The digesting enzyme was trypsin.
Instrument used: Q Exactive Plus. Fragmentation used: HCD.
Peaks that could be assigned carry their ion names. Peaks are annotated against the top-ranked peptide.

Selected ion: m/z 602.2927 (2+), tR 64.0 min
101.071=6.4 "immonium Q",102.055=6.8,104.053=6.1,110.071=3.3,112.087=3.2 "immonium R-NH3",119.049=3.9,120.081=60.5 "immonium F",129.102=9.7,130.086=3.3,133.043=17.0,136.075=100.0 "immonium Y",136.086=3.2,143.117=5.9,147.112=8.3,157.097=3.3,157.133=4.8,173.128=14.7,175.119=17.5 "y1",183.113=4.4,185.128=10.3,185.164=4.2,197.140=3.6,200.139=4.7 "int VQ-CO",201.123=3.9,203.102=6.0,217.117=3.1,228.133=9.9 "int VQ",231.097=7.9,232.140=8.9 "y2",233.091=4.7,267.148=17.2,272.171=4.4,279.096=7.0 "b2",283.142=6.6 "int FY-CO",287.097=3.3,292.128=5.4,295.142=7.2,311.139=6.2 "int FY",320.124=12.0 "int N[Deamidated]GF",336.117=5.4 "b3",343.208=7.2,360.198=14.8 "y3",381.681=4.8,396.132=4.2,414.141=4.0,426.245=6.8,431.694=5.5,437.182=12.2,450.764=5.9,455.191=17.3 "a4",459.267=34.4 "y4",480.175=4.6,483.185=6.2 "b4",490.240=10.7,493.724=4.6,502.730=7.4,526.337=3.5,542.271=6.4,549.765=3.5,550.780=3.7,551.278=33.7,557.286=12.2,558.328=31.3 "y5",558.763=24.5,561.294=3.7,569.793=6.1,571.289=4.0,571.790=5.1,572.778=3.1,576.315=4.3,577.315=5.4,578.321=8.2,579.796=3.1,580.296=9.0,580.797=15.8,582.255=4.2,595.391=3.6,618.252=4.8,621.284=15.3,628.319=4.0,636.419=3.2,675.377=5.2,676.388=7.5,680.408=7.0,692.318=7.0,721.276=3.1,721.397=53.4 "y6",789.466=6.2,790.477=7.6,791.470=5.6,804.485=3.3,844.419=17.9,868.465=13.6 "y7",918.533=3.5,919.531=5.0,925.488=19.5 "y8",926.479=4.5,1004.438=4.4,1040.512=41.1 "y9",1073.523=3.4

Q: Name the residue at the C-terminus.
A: Arginine (R).

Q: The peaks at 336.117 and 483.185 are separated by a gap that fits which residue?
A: The interval measures 147.068 and matches phenylalanine (F), residue mass 147.068.

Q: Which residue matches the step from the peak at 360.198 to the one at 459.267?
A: Observed difference: 99.069. Matching residue: valine (V). Residue mass: 99.068.

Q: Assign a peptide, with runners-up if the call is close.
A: YN[Deamidated]GFYVVQGR (99%)

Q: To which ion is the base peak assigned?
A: The signal at m/z 136.075 is annotated immonium Y: the immonium ion of tyrosine.